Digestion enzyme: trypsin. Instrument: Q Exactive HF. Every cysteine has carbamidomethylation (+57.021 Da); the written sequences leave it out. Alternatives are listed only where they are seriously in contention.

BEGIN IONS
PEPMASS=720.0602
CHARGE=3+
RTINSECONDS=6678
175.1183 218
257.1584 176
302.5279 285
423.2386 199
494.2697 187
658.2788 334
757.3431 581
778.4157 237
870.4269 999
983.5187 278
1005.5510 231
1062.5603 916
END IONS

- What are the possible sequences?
  DRGDVDVLIIGGGINGLATFR, firm

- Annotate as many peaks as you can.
  870.4269 b8, 1062.5603 y11, 757.3431 b7, 658.2788 b6, 983.5187 b9, 778.4157 y7, 1005.5510 y10, 175.1183 y1, 423.2386 y3, 494.2697 y4

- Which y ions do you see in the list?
  y1, y3, y4, y7, y10 and y11.